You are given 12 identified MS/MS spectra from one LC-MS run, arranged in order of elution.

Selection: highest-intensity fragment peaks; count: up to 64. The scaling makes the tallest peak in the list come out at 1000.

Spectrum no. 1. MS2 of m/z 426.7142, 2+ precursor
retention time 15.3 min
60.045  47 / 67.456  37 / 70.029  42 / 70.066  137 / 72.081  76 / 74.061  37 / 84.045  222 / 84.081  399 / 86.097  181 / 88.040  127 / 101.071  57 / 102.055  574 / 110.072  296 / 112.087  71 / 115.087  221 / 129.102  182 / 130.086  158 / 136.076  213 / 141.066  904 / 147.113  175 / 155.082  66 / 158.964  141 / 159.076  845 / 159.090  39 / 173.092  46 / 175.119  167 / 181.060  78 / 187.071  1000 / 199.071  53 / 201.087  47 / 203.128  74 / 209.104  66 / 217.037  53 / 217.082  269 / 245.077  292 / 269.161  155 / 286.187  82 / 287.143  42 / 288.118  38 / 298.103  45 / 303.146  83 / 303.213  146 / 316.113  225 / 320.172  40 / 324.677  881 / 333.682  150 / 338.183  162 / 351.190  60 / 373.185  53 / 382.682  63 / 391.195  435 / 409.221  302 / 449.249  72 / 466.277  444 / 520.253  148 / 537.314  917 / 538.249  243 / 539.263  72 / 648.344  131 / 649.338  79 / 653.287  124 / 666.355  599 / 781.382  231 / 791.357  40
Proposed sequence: ADEAYRK
Confidence in the match: 99%
Runners-up: none close
Modifications: none
Calculated mass: 851.4137 Da
Intensity explained: 70%
Matched peaks: 84.045 is E-H2O immonium; 84.081 is K-NH3 immonium; 88.040 is D immonium; 102.055 is E immonium; 112.087 is R-NH3 immonium; 129.102 is y1-H2O+; 130.086 is y1-NH3+; 136.076 is Y immonium; 147.113 is y1+; 159.076 is a2+; 173.092 is int(EA-CO); 187.071 is b2+; 201.087 is int(EA); 217.082 is int(DE-CO); 245.077 is int(DE); 269.161 is y4++; 286.187 is y2-NH3+; 288.118 is a3+; 298.103 is b3-H2O+; 303.213 is y2+; 316.113 is b3+; 320.172 is int(YR); 324.677 is y5-H2O++; 333.682 is y5++; 382.682 is y6-NH3++; 391.195 is y6++; 449.249 is y3-NH3+; 466.277 is y3+; 520.253 is int(EAYR); 537.314 is y4+; 648.344 is y5-H2O+; 666.355 is y5+; 781.382 is y6+

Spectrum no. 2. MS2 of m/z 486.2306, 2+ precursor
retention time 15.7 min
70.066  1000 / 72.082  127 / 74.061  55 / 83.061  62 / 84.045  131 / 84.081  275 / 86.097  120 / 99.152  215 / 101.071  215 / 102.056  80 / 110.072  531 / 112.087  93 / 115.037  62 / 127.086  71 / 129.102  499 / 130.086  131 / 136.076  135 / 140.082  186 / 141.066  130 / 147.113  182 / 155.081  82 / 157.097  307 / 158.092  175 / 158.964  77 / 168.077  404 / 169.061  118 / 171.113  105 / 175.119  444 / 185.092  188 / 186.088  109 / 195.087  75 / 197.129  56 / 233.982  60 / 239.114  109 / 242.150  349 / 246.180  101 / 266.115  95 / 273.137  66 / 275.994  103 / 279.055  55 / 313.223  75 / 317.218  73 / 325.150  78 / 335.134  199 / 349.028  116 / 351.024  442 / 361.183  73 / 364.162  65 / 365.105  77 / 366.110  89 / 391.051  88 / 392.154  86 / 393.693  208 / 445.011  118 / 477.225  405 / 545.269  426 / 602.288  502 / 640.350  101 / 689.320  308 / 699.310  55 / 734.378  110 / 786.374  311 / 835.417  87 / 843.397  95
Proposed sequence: QGPSGSPGER
Confidence in the match: 98%
Runners-up: none close
Modifications: none
Calculated mass: 970.4468 Da
Intensity explained: 51%
Matched peaks: 70.066 is P immonium; 84.045 is E-H2O immonium; 101.071 is a1+; 102.056 is E immonium; 112.087 is R-NH3 immonium; 127.086 is int(GP-CO); 155.081 is int(GP); 157.097 is int(PS-CO); 158.092 is a2+; 168.077 is b2-H2O+; 169.061 is b2-NH3+; 175.119 is y1+; 185.092 is int(PS); 186.088 is b2+; 266.115 is b3-NH3+; 273.137 is y5++; 361.183 is y3+; 393.693 is y8++; 477.225 is precursor-H2O++; 545.269 is y5+; 602.288 is y6+; 689.320 is y7+; 786.374 is y8+; 843.397 is y9+

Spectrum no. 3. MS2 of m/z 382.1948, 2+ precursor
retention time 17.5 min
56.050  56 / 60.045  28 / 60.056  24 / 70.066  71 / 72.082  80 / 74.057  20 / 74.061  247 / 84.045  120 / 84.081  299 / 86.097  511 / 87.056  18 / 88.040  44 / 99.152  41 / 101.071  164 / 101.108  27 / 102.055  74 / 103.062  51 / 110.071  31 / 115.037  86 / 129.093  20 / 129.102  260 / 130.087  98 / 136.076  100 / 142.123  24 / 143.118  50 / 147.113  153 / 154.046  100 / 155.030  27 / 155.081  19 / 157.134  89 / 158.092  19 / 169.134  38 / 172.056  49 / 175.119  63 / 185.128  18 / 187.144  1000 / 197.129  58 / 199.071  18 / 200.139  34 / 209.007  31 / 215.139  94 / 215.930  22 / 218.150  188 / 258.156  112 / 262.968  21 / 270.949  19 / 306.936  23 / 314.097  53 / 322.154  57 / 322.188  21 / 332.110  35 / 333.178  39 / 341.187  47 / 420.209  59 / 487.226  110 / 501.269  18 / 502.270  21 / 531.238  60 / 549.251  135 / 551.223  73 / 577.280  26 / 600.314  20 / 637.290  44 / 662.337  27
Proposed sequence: TLSEGEK
Confidence in the match: 95%
Runners-up: none close
Modifications: none
Calculated mass: 762.3759 Da
Intensity explained: 58%
Matched peaks: 60.045 is S immonium; 74.061 is a1+; 84.045 is E-H2O immonium; 84.081 is K-NH3 immonium; 86.097 is L/I immonium; 101.108 is K immonium; 102.055 is E immonium; 129.102 is y1-H2O+; 130.087 is y1-NH3+; 147.113 is y1+; 187.144 is a2+; 197.129 is b2-H2O+; 215.139 is b2+; 333.178 is y3+; 531.238 is y5-H2O+; 549.251 is y5+; 662.337 is y6+

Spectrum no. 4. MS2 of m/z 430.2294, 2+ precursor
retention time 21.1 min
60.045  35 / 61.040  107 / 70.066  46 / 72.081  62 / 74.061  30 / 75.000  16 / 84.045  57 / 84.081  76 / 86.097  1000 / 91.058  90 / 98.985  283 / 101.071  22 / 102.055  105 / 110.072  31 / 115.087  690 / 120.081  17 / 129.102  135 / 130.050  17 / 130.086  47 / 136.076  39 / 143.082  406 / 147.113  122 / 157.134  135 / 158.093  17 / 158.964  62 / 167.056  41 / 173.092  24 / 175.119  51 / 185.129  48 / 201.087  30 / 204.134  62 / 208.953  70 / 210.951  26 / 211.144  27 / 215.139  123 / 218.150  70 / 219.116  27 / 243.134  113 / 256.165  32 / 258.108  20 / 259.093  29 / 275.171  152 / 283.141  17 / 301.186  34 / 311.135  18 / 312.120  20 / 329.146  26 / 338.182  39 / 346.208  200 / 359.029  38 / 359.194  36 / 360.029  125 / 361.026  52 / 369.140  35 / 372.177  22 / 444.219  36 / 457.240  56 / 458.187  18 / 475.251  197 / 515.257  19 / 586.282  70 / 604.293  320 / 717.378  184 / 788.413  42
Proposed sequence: AALEEAGAK
Confidence in the match: 99%
Runners-up: none close
Modifications: none
Calculated mass: 858.4447 Da
Intensity explained: 74%
Matched peaks: 84.045 is E-H2O immonium; 84.081 is K-NH3 immonium; 86.097 is L/I immonium; 102.055 is E immonium; 115.087 is a2+; 129.102 is y1-H2O+; 130.086 is y1-NH3+; 143.082 is b2+; 147.113 is y1+; 157.134 is int(AL-CO); 173.092 is int(EA-CO); 185.129 is int(AL); 201.087 is int(EA); 215.139 is int(LE-CO); 218.150 is y2+; 243.134 is int(LE); 256.165 is b3+; 258.108 is int(EAG); 259.093 is int(EE); 275.171 is y3+; 329.146 is int(EAGA); 346.208 is y4+; 359.194 is y7++; 372.177 is int(LEE); 457.240 is y5-H2O+; 475.251 is y5+; 586.282 is y6-H2O+; 604.293 is y6+; 717.378 is y7+; 788.413 is y8+

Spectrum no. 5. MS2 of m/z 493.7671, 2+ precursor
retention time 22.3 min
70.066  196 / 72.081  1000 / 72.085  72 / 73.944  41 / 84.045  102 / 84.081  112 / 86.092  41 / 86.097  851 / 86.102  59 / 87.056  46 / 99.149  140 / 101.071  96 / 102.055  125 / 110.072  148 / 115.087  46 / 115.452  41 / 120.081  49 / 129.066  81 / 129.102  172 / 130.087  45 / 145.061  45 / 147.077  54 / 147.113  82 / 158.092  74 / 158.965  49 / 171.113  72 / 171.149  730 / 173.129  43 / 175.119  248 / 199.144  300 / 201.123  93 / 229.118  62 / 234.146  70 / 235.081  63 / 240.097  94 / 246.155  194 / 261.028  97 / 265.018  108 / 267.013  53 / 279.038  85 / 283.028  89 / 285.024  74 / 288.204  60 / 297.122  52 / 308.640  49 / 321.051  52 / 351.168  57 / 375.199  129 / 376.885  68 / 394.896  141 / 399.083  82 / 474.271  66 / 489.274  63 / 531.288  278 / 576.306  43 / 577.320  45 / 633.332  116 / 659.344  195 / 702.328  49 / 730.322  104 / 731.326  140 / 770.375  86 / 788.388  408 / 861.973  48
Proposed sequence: VVEQGVEAR
Confidence in the match: 99%
Runners-up: none close
Modifications: none
Calculated mass: 985.5193 Da
Intensity explained: 49%
Matched peaks: 72.081 is V immonium; 84.045 is E-H2O immonium; 101.071 is Q immonium; 102.055 is E immonium; 158.092 is y1-NH3+; 171.149 is a2+; 175.119 is y1+; 199.144 is b2+; 201.123 is int(VE-CO); 229.118 is int(VE); 246.155 is y2+; 375.199 is y3+; 474.271 is y4+; 531.288 is y5+; 659.344 is y6+; 770.375 is y7-H2O+; 788.388 is y7+

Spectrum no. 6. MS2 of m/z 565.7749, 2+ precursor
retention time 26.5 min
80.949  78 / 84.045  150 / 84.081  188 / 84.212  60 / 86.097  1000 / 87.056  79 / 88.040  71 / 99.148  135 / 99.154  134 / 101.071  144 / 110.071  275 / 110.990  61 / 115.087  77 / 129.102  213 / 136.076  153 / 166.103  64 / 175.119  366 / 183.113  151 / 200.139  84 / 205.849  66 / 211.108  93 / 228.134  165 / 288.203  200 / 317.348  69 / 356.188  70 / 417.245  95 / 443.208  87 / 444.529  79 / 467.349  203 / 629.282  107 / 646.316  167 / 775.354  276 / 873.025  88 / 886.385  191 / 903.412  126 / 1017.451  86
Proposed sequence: LNQENDELR
Confidence in the match: 99%
Runners-up: none close
Modifications: none
Calculated mass: 1129.5364 Da
Intensity explained: 63%
Matched peaks: 84.045 is E-H2O immonium; 86.097 is L/I immonium; 87.056 is N immonium; 88.040 is D immonium; 101.071 is Q immonium; 175.119 is y1+; 200.139 is a2+; 211.108 is b2-NH3+; 228.134 is b2+; 288.203 is y2+; 356.188 is b3+; 417.245 is y3+; 443.208 is y7-H2O++; 629.282 is y5-NH3+; 646.316 is y5+; 775.354 is y6+; 886.385 is y7-NH3+; 903.412 is y7+; 1017.451 is y8+

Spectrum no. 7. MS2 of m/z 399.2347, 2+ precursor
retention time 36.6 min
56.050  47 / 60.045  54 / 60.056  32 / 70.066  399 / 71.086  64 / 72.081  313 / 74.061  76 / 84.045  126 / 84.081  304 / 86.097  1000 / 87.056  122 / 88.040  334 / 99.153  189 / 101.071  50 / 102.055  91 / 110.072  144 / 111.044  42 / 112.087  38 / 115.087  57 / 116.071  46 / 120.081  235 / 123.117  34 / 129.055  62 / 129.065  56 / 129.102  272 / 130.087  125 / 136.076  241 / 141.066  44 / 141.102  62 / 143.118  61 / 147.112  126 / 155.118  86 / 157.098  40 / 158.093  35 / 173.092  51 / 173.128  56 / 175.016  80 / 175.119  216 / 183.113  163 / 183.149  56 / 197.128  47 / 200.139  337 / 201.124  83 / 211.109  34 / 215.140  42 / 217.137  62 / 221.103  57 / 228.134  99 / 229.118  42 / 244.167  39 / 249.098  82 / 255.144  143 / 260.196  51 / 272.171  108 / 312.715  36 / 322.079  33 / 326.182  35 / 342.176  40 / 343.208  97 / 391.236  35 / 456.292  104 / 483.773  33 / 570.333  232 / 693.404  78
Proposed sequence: NLNIAPR
Confidence in the match: 99%
Runners-up: none close
Modifications: none
Calculated mass: 796.4555 Da
Intensity explained: 40%
Matched peaks: 70.066 is P immonium; 86.097 is L/I immonium; 87.056 is a1+; 112.087 is R-NH3 immonium; 158.093 is y1-NH3+; 175.119 is y1+; 200.139 is a2+; 211.109 is b2-NH3+; 228.134 is b2+; 255.144 is y2-NH3+; 272.171 is y2+; 326.182 is y3-NH3+; 342.176 is b3+; 343.208 is y3+; 456.292 is y4+; 570.333 is y5+

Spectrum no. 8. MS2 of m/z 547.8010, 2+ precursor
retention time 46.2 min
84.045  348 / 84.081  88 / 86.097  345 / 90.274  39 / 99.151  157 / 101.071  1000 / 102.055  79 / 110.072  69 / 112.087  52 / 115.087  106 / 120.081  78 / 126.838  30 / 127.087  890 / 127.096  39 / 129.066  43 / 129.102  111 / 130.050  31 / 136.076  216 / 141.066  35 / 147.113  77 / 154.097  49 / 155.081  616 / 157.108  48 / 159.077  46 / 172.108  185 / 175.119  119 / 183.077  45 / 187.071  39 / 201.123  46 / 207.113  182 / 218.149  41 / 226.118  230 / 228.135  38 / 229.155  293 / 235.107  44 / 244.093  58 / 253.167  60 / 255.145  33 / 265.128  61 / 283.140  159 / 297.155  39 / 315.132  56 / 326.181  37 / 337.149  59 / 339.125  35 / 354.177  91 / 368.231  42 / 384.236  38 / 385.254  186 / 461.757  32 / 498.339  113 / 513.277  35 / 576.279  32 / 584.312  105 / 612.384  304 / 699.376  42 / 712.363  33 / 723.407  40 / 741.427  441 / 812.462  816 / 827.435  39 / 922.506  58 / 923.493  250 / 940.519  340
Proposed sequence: GPQAENIRPL
Confidence in the match: 99%
Runners-up: none close
Modifications: none
Calculated mass: 1093.5880 Da
Intensity explained: 76%
Matched peaks: 84.045 is E-H2O immonium; 86.097 is L/I immonium; 101.071 is Q immonium; 102.055 is E immonium; 112.087 is R-NH3 immonium; 127.087 is a2+; 155.081 is b2+; 226.118 is int(PQ); 228.135 is int(NI); 229.155 is y2+; 244.093 is int(EN); 255.145 is a3+; 265.128 is b3-H2O+; 283.140 is b3+; 297.155 is int(PQA); 315.132 is int(AEN); 326.181 is a4+; 337.149 is b4-NH3+; 354.177 is b4+; 368.231 is y3-NH3+; 384.236 is int(NIR); 385.254 is y3+; 461.757 is y8-H2O++; 498.339 is y4+; 513.277 is int(ENIR); 612.384 is y5+; 723.407 is y6-H2O+; 741.427 is y6+; 812.462 is y7+; 922.506 is y8-H2O+; 923.493 is y8-NH3+; 940.519 is y8+

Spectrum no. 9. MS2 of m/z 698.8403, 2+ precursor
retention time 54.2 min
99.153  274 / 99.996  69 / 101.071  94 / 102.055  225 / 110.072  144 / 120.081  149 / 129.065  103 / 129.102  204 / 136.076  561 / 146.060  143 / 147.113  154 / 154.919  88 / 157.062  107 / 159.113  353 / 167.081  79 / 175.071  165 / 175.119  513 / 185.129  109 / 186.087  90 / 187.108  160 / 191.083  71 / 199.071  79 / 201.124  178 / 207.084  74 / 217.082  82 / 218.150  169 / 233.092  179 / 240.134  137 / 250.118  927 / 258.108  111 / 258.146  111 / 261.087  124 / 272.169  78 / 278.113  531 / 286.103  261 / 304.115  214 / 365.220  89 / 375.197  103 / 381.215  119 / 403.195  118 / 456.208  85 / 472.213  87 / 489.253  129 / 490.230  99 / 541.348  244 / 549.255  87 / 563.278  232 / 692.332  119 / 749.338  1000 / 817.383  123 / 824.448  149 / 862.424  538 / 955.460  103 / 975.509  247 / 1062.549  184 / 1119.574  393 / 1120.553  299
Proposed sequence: NYGSLIGESTAER
Confidence in the match: 99%
Runners-up: none close
Modifications: none
Calculated mass: 1395.6630 Da
Intensity explained: 53%
Matched peaks: 102.055 is E immonium; 136.076 is Y immonium; 175.119 is y1+; 199.071 is int(ES-H2O); 201.124 is int(SL); 217.082 is int(ES); 240.134 is int(GSL-H2O); 250.118 is a2+; 258.146 is int(GSL); 261.087 is b2-NH3+; 278.113 is b2+; 375.197 is y3+; 563.278 is y5+; 749.338 is y7+; 862.424 is y8+; 975.509 is y9+; 1062.549 is y10+; 1119.574 is y11+

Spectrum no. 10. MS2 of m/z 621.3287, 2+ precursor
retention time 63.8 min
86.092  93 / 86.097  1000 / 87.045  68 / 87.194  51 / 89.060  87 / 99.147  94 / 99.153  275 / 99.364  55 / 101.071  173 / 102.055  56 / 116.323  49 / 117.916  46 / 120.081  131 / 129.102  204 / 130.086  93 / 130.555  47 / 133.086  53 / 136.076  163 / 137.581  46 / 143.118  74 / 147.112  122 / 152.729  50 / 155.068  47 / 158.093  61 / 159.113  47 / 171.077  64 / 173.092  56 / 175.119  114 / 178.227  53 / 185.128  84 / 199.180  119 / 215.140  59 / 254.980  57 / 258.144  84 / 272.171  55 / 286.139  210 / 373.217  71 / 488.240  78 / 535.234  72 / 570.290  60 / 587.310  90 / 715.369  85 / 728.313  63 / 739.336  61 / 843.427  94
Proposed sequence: DGLLQQVDTPR
Confidence in the match: 99%
Runners-up: none close
Modifications: none
Calculated mass: 1240.6412 Da
Intensity explained: 45%
Matched peaks: 86.097 is L/I immonium; 101.071 is Q immonium; 158.093 is y1-NH3+; 175.119 is y1+; 258.144 is a3+; 272.171 is y2+; 286.139 is b3+; 373.217 is y3+; 488.240 is y4+; 570.290 is y5-NH3+; 587.310 is y5+; 715.369 is y6+; 843.427 is y7+

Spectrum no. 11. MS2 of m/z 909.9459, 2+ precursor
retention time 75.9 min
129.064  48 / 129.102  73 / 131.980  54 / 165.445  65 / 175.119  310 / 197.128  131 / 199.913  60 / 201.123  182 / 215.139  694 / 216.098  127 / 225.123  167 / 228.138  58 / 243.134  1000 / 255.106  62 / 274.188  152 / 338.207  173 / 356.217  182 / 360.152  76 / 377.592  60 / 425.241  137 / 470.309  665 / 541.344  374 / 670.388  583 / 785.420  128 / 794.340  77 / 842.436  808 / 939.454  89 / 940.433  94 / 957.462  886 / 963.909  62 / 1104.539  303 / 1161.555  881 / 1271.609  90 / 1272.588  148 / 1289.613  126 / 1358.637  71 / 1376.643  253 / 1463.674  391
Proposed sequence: ELLSSQGFDGDEAPVVR
Confidence in the match: 99%
Runners-up: none close
Modifications: none
Calculated mass: 1817.8796 Da
Intensity explained: 94%
Matched peaks: 175.119 is y1+; 197.128 is int(PV); 201.123 is int(LS); 215.139 is a2+; 216.098 is int(SQ); 225.123 is b2-H2O+; 243.134 is b2+; 274.188 is y2+; 338.207 is b3-H2O+; 356.217 is b3+; 360.152 is int(SSQG); 425.241 is b4-H2O+; 470.309 is y4+; 541.344 is y5+; 670.388 is y6+; 785.420 is y7+; 842.436 is y8+; 939.454 is y9-H2O+; 940.433 is y9-NH3+; 957.462 is y9+; 1104.539 is y10+; 1161.555 is y11+; 1271.609 is y12-H2O+; 1272.588 is y12-NH3+; 1289.613 is y12+; 1358.637 is y13-H2O+; 1376.643 is y13+; 1463.674 is y14+

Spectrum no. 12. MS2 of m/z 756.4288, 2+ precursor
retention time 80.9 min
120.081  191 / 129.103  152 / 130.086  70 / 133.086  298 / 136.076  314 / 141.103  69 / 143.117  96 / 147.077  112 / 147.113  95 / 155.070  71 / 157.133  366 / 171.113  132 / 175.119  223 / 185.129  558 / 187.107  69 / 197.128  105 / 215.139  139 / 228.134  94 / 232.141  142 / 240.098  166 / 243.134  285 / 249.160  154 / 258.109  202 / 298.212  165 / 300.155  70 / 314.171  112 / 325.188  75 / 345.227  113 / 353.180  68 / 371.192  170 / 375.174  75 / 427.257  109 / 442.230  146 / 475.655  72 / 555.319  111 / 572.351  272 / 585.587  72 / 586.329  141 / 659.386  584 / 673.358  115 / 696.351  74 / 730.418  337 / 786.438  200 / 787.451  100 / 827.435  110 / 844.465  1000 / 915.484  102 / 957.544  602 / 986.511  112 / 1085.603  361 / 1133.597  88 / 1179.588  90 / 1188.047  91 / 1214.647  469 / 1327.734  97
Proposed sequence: LAIEQINASGGILGR
Confidence in the match: 99%
Runners-up: none close
Modifications: none
Calculated mass: 1510.8467 Da
Intensity explained: 69%
Matched peaks: 143.117 is int(GI-CO); 157.133 is a2+; 171.113 is int(GI); 175.119 is y1+; 185.129 is b2+; 215.139 is int(IE-CO); 228.134 is int(IN); 232.141 is y2+; 240.098 is int(EQ-H2O); 243.134 is int(IE); 258.109 is int(EQ); 298.212 is b3+; 314.171 is int(AIE); 345.227 is y3+; 353.180 is int(IEQ-H2O); 371.192 is int(IEQ); 427.257 is b4+; 442.230 is int(AIEQ); 555.319 is b5+; 572.351 is y6+; 659.386 is y7+; 730.418 is y8+; 827.435 is y9-NH3+; 844.465 is y9+; 957.544 is y10+; 1085.603 is y11+; 1214.647 is y12+; 1327.734 is y13+

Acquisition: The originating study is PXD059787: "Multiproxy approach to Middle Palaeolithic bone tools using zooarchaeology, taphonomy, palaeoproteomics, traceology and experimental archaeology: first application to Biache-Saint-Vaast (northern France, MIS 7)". Digestion enzyme: trypsin. Fragmentation by HCD.